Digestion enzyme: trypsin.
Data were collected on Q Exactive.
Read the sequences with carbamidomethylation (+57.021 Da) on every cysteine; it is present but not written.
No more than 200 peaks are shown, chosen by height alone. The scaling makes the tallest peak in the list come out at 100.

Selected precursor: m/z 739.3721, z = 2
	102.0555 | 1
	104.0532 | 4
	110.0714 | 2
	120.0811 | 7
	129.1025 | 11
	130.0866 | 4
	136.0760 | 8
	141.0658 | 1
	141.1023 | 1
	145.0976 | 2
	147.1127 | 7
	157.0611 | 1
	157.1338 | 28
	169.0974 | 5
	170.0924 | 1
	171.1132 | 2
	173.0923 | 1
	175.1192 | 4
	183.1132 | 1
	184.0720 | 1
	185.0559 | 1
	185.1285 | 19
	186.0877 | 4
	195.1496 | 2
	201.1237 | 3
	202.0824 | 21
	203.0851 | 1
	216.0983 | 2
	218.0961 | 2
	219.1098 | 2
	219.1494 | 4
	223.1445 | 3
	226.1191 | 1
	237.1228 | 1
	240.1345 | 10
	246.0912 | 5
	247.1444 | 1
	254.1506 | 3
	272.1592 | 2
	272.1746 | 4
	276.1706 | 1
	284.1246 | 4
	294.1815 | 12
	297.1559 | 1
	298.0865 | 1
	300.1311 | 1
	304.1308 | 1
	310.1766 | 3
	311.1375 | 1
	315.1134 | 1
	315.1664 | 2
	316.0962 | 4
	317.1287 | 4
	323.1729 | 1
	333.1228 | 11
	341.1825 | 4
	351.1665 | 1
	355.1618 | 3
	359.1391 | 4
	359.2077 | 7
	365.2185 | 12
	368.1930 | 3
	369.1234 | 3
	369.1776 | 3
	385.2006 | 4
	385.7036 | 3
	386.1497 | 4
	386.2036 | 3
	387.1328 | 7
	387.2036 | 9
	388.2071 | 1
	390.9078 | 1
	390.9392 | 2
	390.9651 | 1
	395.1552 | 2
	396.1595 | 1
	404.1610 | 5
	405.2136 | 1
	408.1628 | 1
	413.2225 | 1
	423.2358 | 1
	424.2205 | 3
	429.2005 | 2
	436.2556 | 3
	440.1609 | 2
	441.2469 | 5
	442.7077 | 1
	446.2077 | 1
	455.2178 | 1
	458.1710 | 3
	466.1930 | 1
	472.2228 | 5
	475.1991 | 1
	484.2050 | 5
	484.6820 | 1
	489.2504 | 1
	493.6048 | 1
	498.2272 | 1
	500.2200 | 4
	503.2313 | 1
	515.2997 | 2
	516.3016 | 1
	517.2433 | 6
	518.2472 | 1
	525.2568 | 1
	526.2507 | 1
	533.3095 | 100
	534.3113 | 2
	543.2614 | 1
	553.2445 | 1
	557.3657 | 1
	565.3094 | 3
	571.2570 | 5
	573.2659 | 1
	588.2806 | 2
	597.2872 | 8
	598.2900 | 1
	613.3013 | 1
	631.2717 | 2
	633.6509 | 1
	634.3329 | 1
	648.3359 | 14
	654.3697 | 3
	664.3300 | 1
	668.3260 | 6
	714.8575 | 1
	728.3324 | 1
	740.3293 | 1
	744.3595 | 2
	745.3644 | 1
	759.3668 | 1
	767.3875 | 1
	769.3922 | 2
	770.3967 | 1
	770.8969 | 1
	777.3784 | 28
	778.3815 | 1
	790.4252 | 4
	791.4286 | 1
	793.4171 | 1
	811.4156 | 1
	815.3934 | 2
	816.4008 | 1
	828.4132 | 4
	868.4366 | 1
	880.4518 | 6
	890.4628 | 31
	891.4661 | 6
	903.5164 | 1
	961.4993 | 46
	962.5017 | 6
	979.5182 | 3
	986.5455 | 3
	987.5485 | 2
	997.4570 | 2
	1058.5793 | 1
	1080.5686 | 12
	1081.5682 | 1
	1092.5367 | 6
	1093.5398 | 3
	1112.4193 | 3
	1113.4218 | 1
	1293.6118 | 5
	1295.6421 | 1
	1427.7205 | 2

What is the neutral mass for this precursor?
Taking the proton mass 1.00728 off the m/z and then multiplying by 2 gives 1476.730 Da.

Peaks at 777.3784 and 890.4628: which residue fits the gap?
For a gap of 113.0844, the match is leucine or isoleucine (L/I), with residue mass 113.0841.

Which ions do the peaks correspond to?
mz,ion
147.1127,y1 +K
294.1815,y2 +F
365.2185,y3 +A
436.2556,y4 +A
533.3095,y5 +P
648.3359,y6 +D
777.3784,y7 +E
890.4628,y8 +I
961.4993,y9 +A
1092.5367,y10 +M
1293.6118,y12 +SN
185.1285,b2 +AL
272.1592,b3 +S
517.2433,b5 +NM
588.2806,b6 +A
129.1025,y1-H2O
130.0866,y1-NH3
276.1706,y2-H2O
759.3668,y7-H2O
254.1506,b3-H2O
368.1930,b4-H2O
369.1776,b4-NH3
500.2200,b5-NH3
571.2570,b6-NH3
157.1338,a2
489.2504,a5
141.1023,PA-CO internal
169.0974,PA internal
183.1132,LS-H2O internal
184.0720,SN-H2O internal
201.1237,LS internal
202.0824,SN internal
203.0851,MA internal
218.0961,NM-CO internal
240.1345,PAA internal
246.0912,NM internal
284.1246,DPA internal
297.1559,LSN-H2O internal
315.1134,SNM-H2O internal
315.1664,LSN internal
317.1287,NMA internal
333.1228,SNM internal
355.1618,DPAA internal
387.2036,PAAF internal
404.1610,SNMA internal
429.2005,AIED internal
446.2077,LSNM internal
102.0555,imm(E)
104.0532,imm(M)
120.0811,imm(F)
388.2071,PAAF internal isotope
518.2472,b5 isotope
534.3113,y5 isotope
778.3815,y7 isotope
891.4661,y8 isotope
962.5017,y9 isotope
1093.5398,y10 isotope

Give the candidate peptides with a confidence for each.
ALSNMAIEDPAAFK - near certain

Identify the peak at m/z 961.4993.
Peak m/z 961.4993 -> y9: the last 9 residues (AIEDPAAFK), charge 1+.

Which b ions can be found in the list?
b2, b3, b5 and b6.